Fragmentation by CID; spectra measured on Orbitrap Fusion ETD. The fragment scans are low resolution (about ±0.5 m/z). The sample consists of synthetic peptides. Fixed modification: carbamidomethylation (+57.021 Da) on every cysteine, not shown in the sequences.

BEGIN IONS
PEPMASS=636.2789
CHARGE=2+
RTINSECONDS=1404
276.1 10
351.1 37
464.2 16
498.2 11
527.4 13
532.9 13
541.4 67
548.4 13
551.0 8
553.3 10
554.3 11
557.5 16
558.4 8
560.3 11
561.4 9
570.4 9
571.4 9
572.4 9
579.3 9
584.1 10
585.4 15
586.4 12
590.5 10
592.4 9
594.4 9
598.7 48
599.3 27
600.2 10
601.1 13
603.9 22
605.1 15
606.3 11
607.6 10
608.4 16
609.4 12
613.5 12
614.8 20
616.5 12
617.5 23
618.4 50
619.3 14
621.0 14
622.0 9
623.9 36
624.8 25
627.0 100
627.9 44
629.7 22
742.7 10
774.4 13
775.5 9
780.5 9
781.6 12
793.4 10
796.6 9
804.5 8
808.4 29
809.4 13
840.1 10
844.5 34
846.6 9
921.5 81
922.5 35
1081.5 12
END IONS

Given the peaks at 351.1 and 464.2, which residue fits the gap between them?
Difference 113.1, in line with leucine or isoleucine (L/I) (residue mass 113.1).

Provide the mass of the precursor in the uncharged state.
Computed: 1270.543 Da. Method: (m/z − 1.00728) × 2.

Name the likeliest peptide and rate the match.
NM(ox)VHPNVICDG [99%]

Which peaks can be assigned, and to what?
351.1 = y3, 464.2 = y4, 498.2 = b4, 541.4 = b9++, 579.3 = y10++, 598.7 = b10++, 627.0 = precursor-H2O++, 774.4 = y7, 808.4 = b7, 809.4 = b7 isotope, 921.5 = b8, 922.5 = b8 isotope, 1081.5 = b9

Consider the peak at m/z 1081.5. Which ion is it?
The ion b9 accounts for m/z 1081.5: the first 9 residues (NMVHPNVIC), charge 1+.

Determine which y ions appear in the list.
y3, y4, y7 and y10.

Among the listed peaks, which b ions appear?
b4, b7, b8, b9 and b10.

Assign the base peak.
m/z 627.0 is assigned as precursor-H2O++, that is, the whole peptide after loss of water.